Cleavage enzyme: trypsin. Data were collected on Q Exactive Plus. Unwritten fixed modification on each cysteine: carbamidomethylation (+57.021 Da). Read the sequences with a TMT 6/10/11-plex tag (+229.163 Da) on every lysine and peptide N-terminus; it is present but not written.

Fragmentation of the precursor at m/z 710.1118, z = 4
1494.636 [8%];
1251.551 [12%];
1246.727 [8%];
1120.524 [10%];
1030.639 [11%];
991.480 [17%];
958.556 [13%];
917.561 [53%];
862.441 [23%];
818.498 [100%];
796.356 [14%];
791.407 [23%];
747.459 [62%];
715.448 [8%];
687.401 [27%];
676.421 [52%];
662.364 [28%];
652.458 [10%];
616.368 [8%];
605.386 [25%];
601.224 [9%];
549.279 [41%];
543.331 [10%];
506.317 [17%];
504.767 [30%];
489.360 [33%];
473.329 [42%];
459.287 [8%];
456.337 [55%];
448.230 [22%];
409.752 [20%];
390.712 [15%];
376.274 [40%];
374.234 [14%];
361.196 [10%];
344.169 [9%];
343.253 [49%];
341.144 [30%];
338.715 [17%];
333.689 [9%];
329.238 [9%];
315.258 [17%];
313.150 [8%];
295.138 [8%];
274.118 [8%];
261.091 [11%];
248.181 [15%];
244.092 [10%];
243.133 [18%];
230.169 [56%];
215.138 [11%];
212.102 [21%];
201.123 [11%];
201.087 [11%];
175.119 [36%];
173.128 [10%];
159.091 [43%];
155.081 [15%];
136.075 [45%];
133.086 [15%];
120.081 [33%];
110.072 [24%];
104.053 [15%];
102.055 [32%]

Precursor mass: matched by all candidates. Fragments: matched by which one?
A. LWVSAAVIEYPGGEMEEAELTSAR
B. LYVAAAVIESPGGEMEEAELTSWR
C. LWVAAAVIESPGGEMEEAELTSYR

B, peptide LYVAAAVIESPGGEMEEAELTSWR.

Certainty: 99%
Labelled peaks: E immonium at 102.06; M immonium at 104.05; Y immonium at 136.08; internal PG at 155.08; W immonium at 159.09; y1 at 175.12; internal EA at 201.09; internal PGG at 212.10; internal LT at 215.14; tag ion at 230.17; internal IE at 243.13; internal GGE at 244.09; internal EM at 261.09; internal SW at 274.12; a1 at 315.26; internal PGGE at 341.14; b1 at 343.25; y2-17 at 344.17; y2 at 361.20; y3 at 448.23; b2 at 506.32; y4 at 549.28; internal PGGEME at 601.22; b3 at 605.39; y5 at 662.36; b4 at 676.42; b5 at 747.46; y6 at 791.41; y14^2+ at 796.36; b6 at 818.50; y7 at 862.44; b7 at 917.56; y8 at 991.48; b8 at 1030.64; y9 at 1120.52; b10 at 1246.73; y10 at 1251.55; y13 at 1494.64